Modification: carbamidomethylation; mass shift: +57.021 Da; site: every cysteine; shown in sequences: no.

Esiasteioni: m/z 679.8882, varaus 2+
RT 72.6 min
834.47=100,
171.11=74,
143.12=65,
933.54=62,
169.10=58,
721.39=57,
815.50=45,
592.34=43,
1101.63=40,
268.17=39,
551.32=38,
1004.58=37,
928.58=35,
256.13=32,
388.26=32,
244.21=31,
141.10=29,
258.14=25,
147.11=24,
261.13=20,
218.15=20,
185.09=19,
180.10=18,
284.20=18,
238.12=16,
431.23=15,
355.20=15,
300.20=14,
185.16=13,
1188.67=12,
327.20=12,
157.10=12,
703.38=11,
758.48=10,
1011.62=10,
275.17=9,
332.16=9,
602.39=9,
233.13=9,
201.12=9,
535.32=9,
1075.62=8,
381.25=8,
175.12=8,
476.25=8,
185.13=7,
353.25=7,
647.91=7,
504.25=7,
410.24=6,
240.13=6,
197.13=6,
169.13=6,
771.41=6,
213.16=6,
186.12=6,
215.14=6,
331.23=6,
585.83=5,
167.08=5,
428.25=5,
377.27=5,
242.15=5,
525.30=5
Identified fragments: y1 +K 147.11; y2 +A 218.15; y3 +I 331.23; y4 +G 388.26; y5 +F 535.32; y6 +G 592.34; y7 +E 721.39; y8 +I 834.47; y9 +V 933.54; y10 +A 1004.58; y11 +P 1101.63; y11++ 551.32; y12 +S 1188.67; b2 +GL 171.11; b3 +S 258.14; b4 +P 355.20; b6 +AV 525.30; y2-NH3 201.12; y7-H2O 703.38; y12-H2O++ 585.83; b3-H2O 240.13; a2 143.12; a4 327.20; internal PA-CO 141.10; internal SP-CO 157.10; internal SP-H2O 167.08; internal PA 169.10; internal SP 185.09; internal IA 185.13; internal VI-CO 185.16; internal VI 213.16; internal SPA-H2O 238.12; internal GIA 242.15; internal SPA 256.13; internal PAV 268.17; internal AVI 284.20; internal PAVI 381.25
Interpretation: GLSPAVIEGFGIAK
Assignment confidence: 99%
Mods: none
Calculated monoisotopic mass: 1357.7606 Da
Precursor error: +1.0 ppm
Matched intensity: 75%
Cleavages seen: 12 of 13
Source protein: Dolichol-phosphate mannosyltransferase subunit 1 (EHI_054260, C4M6U0)
Protein positions: 70-83
Taxon: Entamoeba histolytica
Measured neutral mass: 1357.762 Da

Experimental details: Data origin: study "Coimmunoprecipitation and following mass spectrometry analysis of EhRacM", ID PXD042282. The biological material was derived from Entamoeba histolytica HM-1:IMSS. Sample conditions: strain: HM-1:IMSS; material: trophozoites; genotype: empty vector (pEhEx-HA mock); treatment: DSP crosslinking; medium: BIS medium; extract: anti-HA co-immunoprecipitation eluate. The digestion used trypsin. Instrument: Orbitrap Fusion Lumos.